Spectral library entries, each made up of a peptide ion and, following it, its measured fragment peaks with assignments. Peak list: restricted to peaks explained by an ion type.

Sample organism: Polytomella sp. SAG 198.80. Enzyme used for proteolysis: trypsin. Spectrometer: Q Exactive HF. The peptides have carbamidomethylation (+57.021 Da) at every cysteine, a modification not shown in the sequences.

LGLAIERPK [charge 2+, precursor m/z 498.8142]
-----
> 129.10 3 y1-H2O
> 130.09 1 y1-NH3
> 143.12 1 a2
> 147.11 2 y1
> 157.13 2 internal LA-CO
> 171.11 3 b2
> 185.13 1 internal LA
> 242.15 2 internal GLA
> 244.17 2 y2
> 284.20 4 b3
> 321.70 2 y5++
> 355.23 2 b4
> 357.22 2 y6++
> 400.27 5 y3
> 413.76 2 y7++
> 442.28 1 y8++
> 470.27 5 internal AIER
> 511.29 2 y4-H2O
> 529.31 25 y4
> 625.37 3 y5-NH3
> 642.39 49 y5
> 696.40 8 y6-NH3
> 713.43 100 y6
> 826.52 19 y7
> 866.51 12 y8-NH3
> 883.54 70 y8
-----
Estimated confidence: 99%

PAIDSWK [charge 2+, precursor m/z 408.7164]
-----
> 129.10 4 y1-H2O
> 130.09 4 y1-NH3
> 141.10 10 a2
> 147.11 6 y1
> 157.13 2 internal AI-CO
> 159.09 8 immonium W
> 169.10 10 b2
> 185.13 3 internal AI
> 203.07 1 internal DS
> 229.12 2 internal ID
> 246.12 3 internal SW-CO
> 274.12 3 internal SW
> 282.18 2 b3
> 300.15 3 internal AID
> 316.15 5 internal IDS
> 333.19 15 y2
> 387.19 10 internal AIDS
> 389.14 1 internal DSW
> 397.21 5 b4
> 402.21 1 y3-H2O
> 420.22 26 y3
> 466.23 2 b5-H2O
> 517.24 5 y4-H2O
> 535.25 32 y4
> 630.32 3 y5-H2O
> 648.33 46 y5
> 701.36 7 y6-H2O
> 719.37 100 y6
-----
Estimated confidence: 99%